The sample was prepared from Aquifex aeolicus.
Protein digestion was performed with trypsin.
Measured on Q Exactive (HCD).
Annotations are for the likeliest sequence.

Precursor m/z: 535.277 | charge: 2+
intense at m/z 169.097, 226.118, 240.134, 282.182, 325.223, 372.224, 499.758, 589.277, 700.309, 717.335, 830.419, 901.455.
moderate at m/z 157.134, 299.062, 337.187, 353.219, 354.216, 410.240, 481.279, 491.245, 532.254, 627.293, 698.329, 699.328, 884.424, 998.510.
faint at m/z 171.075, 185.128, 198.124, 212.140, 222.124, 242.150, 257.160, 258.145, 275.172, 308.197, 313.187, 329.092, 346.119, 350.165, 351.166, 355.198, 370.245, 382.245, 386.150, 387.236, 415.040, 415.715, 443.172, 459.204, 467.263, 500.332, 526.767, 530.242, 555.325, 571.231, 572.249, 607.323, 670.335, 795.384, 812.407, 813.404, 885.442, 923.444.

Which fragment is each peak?
275.172 y2 +QK, 372.224 y3 +P, 532.254 y4 +C[Carbamidomethyl], 589.277 y5 +G, 717.335 y6 +Q, 830.419 y7 +L, 415.715 y7²⁺, 901.455 y8 +A, 998.510 y9 +P, 499.758 y9²⁺, 169.097 b2 +AP, 240.134 b3 +A, 353.219 b4 +L, 481.279 b5 +Q, 698.329 b7 +GC[Carbamidomethyl], 795.384 b8 +P, 923.444 b9 +Q, 257.160 y2-H2O, 258.145 y2-NH3, 354.216 y3-H2O, 355.198 y3-NH3, 572.249 y5-NH3, 700.309 y6-NH3, 884.424 y8-NH3, 491.245 y9-NH3²⁺, 222.124 b3-H2O, 212.140 a3, 325.223 a4, 670.335 a7, 526.767 precursor-NH3²⁺, 157.134 internal AL-CO, 185.128 internal AL, 198.124 internal PQ-CO, 226.118 internal PQ, 242.150 internal LQ, 282.182 internal PAL, 313.187 internal ALQ, 346.119 internal QGC[Carbamidomethyl], 386.150 internal C[Carbamidomethyl]PQ, 410.240 internal PALQ, 443.172 internal QGC[Carbamidomethyl]P, 459.204 internal LQGC[Carbamidomethyl], 467.263 internal PALQG, 627.293 internal PALQGC[Carbamidomethyl]

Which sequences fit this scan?
APALQGC[Carbamidomethyl]PQK (prob. 99%)

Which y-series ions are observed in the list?
y2, y3, y4, y5, y6, y7, y8 and y9.

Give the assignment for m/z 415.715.
Identity of m/z 415.715: y7²⁺ - the last 7 residues (LQGCPQK), charge 2+.

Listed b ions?
b2, b3, b4, b5, b7, b8 and b9.